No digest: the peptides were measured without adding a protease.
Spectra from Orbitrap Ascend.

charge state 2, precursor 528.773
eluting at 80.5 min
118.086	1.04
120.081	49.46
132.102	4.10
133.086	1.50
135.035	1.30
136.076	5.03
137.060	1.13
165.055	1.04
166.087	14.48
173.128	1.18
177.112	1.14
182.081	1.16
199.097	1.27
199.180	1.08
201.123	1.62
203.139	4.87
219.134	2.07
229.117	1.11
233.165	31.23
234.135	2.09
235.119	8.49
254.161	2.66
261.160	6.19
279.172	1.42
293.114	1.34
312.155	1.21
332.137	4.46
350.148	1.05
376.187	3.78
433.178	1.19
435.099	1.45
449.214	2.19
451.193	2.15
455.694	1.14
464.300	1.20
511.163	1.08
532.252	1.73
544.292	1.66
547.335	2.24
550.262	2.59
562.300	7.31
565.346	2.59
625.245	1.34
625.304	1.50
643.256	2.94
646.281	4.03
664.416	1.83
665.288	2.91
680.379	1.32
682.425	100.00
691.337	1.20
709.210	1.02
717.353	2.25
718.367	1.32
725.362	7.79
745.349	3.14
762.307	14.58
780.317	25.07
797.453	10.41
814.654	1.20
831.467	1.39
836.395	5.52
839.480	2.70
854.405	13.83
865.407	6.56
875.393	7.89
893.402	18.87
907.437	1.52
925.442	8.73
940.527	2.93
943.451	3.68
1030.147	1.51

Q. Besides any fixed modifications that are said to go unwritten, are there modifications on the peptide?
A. No reportable modification.

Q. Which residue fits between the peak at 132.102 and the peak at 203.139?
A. For a gap of 71.037, the match is alanine (A), with residue mass 71.037.

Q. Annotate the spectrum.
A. 132.10 -> y1 +L | 203.14 -> y2 +A | 235.12 -> b2 +HP | 350.15 -> b3 +D | 449.21 -> b4 +V | 562.30 -> b5 +L | 725.36 -> b6 +Y | 854.41 -> b7 +E | 925.44 -> b8 +A | 332.14 -> b3-H2O | 544.29 -> b5-H2O | 836.40 -> b7-H2O | 907.44 -> b8-H2O | 136.08 -> immonium Y

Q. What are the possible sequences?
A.
1. HPDVLYEAL 99%
Likely interfering peptide: FLDPRPLTV [z=2] - 118.09 -> y1 | 219.13 -> y2 | 261.16 -> b2 | 376.19 -> b3 | 682.43 -> y6 | 797.45 -> y7 | 839.48 -> b7 | 940.53 -> b8